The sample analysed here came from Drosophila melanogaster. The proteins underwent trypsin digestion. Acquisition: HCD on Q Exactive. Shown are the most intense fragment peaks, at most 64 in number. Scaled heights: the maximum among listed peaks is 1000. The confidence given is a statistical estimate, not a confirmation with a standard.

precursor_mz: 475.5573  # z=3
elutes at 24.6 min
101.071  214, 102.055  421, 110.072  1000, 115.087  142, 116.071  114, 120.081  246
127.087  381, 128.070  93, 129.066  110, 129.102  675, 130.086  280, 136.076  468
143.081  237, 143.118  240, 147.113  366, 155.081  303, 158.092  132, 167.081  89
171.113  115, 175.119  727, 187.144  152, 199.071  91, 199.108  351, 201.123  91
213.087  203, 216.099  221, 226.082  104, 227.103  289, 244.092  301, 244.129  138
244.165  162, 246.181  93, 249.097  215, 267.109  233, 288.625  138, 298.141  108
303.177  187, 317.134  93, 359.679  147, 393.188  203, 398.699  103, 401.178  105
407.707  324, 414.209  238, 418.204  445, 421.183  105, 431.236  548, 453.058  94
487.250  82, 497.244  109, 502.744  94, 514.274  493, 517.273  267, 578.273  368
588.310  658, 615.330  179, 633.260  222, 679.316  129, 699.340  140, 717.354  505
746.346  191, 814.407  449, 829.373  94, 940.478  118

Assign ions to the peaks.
{"y(1)": 175.119, "y(2)": 303.177, "y(3)": 431.236, "y(4)": 578.273, "y(5)": 679.316, "y(8)²⁺": 502.744, "b(2)": 155.081, "b(4)": 421.183, "b(6)": 633.260, "b(6)²⁺": 317.134, "b(7)": 746.346, "y(1)-NH3": 158.092, "y(3)-NH3": 414.209, "y(4)-CH4SO": 514.274, "y(8)-CH4SO": 940.478, "b(8)-H2O": 829.373, "a(2)": 127.087, "a(4)": 393.188, "imm Q": 101.071, "imm E": 102.055, "imm H": 110.072}

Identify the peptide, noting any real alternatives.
{"GPEHPDLTM[Oxidation]QQR": "99%"}